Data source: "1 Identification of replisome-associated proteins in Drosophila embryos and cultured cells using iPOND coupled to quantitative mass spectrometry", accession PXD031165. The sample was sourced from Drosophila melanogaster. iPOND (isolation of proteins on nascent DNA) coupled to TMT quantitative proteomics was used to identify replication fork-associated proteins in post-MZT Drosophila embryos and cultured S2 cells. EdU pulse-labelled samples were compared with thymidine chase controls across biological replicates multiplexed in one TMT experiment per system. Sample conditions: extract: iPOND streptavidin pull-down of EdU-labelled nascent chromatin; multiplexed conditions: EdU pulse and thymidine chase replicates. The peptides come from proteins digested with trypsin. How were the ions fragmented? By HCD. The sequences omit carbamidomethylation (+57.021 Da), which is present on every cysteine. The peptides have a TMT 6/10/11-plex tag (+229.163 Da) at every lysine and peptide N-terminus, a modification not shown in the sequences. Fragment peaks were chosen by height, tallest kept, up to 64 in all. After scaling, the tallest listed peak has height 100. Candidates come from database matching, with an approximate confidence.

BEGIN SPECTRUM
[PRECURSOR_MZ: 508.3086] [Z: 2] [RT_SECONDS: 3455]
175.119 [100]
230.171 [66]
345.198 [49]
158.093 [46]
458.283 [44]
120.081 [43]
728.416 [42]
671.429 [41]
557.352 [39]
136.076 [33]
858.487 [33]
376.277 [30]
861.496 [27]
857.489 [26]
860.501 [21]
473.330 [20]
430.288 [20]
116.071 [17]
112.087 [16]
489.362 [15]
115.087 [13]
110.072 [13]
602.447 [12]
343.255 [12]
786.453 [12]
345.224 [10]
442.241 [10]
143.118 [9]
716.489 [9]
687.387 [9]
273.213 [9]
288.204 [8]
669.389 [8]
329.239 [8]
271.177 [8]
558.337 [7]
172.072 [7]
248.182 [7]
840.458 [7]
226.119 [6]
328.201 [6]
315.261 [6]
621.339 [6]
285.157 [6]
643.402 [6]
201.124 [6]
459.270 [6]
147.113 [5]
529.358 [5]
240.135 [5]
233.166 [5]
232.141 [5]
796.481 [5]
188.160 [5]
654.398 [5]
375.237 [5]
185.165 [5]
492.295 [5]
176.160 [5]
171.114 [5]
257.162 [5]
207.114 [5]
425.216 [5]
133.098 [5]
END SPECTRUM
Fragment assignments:
175.119 y1
288.204 y2
345.224 y3
459.270 y4
558.337 y5
345.198 b1
458.283 b2
557.352 b3
728.416 b5
158.093 y1-NH3
271.177 y2-NH3
328.201 y3-NH3
442.241 y4-NH3
654.398 y6-NH3
430.288 a2
529.358 a3
143.118 internal GL-CO
171.114 internal GL
172.072 internal NG
285.157 internal NGL
112.087 immonium R-NH3
230.171 whole tag
Candidate: DIVNGLR - 0.99
Modifications: only the fixed ones
Elemental formula: C41[13C]4H79N12[15N]O13
Precursor error: +0.2 ppm
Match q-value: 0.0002
Precursor neutral mass: 1014.603 Da
Stretches of unproven order: none